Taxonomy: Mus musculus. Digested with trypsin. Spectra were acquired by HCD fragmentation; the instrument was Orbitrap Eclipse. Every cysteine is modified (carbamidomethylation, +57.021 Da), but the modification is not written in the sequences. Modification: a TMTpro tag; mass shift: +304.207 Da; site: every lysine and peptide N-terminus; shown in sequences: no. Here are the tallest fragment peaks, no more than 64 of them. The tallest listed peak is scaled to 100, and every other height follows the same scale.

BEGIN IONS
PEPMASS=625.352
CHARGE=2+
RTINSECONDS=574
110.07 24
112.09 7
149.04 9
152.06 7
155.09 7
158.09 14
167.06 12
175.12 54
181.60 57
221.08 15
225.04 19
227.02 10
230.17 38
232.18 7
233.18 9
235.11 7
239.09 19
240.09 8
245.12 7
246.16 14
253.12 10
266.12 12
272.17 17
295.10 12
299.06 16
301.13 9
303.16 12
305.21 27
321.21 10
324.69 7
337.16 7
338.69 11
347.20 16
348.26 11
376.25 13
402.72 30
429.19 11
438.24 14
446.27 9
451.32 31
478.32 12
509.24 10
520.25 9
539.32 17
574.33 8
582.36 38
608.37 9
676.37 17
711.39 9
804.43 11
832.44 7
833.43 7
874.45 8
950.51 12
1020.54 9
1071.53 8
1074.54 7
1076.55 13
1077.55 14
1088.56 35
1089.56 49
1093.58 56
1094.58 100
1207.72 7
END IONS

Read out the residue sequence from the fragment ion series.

Taking the precursor at m/z 625.352 with its charge of 2+, we get a neutral mass of 1248.689 Da.

y ions, from the C-terminus, starting at water plus a proton (19.018):
y1 175.12: +156.10 = R
y ion 446.27: +271.15 = an unassigned stretch
y ion 574.33: +128.06 = Q
y ion 711.39: +137.06 = H
y ion 874.45: +163.06 = Y
From the last y ion up to MH+: 375.25 = A with the terminal +304.21

b ions read from the N-terminal end; the starting point is a proton (1.007):
b1 376.25: +375.24 = A with the terminal +304.21
b2 539.32: +163.07 = Y
b3 676.37: +137.05 = H
b4 804.43: +128.06 = Q

The steps fix AYHQ[271.15 Da]R, where a mass stands for residues that they leave open.

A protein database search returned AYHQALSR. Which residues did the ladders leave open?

The gap of 271.15 is ALS, calculated 271.153.
Its calculated mass is 1248.690 Da, and the precursor gives 1248.689.

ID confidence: confident, 99%
Ion assignments:
mz,ion
175.12,y1
446.27,y4
574.33,y5
711.39,y6
874.45,y7
376.25,b1
539.32,b2
676.37,b3
804.43,b4
402.72,b4(2+)
438.24,b5(2+)
158.09,y1-NH3
245.12,y2-NH3
348.26,a1
337.16,int(HQA)
429.19,int(YHQ)
110.07,immonium H
112.09,immonium R-NH3
305.21,intact tag